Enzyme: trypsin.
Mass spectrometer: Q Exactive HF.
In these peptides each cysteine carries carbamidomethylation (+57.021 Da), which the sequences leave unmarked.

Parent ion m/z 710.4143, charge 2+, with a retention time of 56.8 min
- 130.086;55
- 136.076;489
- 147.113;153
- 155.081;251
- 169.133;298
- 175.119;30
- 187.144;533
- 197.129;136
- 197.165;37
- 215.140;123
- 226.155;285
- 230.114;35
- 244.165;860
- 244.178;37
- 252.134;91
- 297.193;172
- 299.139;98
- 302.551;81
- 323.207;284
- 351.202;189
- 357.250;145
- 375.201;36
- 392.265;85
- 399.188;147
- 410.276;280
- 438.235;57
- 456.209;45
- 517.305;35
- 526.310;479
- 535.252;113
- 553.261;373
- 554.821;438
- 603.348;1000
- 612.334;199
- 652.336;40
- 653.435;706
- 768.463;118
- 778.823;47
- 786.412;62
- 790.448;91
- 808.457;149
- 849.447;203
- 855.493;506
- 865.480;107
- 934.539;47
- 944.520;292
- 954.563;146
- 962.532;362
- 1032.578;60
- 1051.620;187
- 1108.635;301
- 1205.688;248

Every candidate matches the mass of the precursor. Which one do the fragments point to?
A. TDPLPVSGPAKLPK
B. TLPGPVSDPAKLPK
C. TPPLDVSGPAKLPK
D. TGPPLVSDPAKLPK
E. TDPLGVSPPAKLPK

Answer: B

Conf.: 99%
Explained peaks:
| m/z | ion |
|---|---|
| 147.113 | y(1) |
| 244.165 | y(2) |
| 357.250 | y(3) |
| 653.435 | y(6) |
| 768.463 | y(7) |
| 855.493 | y(8) |
| 954.563 | y(9) |
| 1051.620 | y(10) |
| 526.310 | y(10)++ |
| 1108.635 | y(11) |
| 554.821 | y(11)++ |
| 1205.688 | y(12) |
| 603.348 | y(12)++ |
| 215.140 | b(2) |
| 130.086 | y(1)-NH3 |
| 226.155 | y(2)-H2O |
| 517.305 | y(10)-H2O++ |
| 197.129 | b(2)-H2O |
| 351.202 | b(4)-H2O |
| 187.144 | a(2) |
| 155.081 | internal PG |
| 252.134 | internal PGP |
| 297.193 | internal PAK |
| 399.188 | internal PVSD |
| 410.276 | internal PAKL |
| 438.235 | internal PGPVS |
| 553.261 | internal PGPVSD |